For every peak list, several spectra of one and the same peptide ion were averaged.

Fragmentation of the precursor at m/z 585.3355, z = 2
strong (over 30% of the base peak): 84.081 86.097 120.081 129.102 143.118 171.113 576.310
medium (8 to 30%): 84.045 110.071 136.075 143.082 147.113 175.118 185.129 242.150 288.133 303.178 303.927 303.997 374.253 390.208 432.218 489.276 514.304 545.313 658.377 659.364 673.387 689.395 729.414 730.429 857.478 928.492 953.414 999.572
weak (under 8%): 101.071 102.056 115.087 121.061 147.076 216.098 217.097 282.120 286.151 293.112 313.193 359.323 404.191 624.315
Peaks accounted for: 84.045: immonium E-18, 86.097: immonium L/I, 101.071: immonium Q, 102.056: immonium E, 115.087: int AA-28, 143.082: int AA, 143.118: a2, 171.113: b2, 175.118: y1, 185.129: int AL, 242.150: b3, 286.151: y2-17, 303.178: y2, 313.193: b4, 432.218: y3, 545.313: y4, 576.310: parent-18^2, 658.377: y5, 729.414: y6, 730.429: y6 M+1, 857.478: y7, 928.492: y8, 999.572: y9
Peptide: VAAAQALLEQR
Confidence in the match: 99%
Mods: none; Calculated mass: 1168.6564 Da; Matched intensity: 51%; Bond coverage: 9 of 10; Protein match: Uncharacterized protein YhiI (yhiI, P37626); Protein positions: 101-111; Order not shown by the fragments: V1-A2

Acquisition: The sample under study is from Escherichia coli. Fragment ions were generated by HCD.